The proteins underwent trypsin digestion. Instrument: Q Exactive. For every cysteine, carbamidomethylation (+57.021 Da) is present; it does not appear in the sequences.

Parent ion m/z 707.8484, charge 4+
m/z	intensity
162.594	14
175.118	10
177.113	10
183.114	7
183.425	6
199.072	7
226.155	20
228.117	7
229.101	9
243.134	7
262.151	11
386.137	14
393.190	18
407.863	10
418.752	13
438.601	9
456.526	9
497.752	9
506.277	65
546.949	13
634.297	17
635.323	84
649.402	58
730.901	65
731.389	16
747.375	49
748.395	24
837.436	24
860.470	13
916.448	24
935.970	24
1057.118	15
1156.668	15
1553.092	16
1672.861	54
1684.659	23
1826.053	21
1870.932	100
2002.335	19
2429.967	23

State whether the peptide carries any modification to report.
Yes, this peptide has phosphorylation on S3 and phosphorylation on T9.

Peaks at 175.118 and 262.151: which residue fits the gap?
That is a gap of 87.033, so it matches serine (S) (residue mass 87.032).

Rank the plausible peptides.
KPS(+79.97)LQLLDT(+79.97)PDGLRDLGTLELMSR
Conf.: high
Other contenders: none

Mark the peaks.
  175.118 y1
  226.155 b2
  243.134 internal LE
  262.151 y2
  393.190 y3
  506.277 y4
  634.297 b5
  635.323 y5
  649.402 b6-H3PO4
  730.901 y13^2
  731.389 y6-NH3
  747.375 b6
  748.395 y6
  860.470 b7
  935.970 y17-H3PO4^2
  1672.861 y15
  1870.932 y17-H3PO4

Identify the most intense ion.
m/z 1870.932 corresponds to y17-H3PO4, i.e. the last 17 residues (DTPDGLRDLGTLELMSR), charge 1+ after loss of phosphoric acid.

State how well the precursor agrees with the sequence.
Computed m/z 707.8471, giving +1.9 ppm error.

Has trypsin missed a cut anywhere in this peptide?
1, C-terminal to R14.

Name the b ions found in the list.
b2, b5, b6 and b7.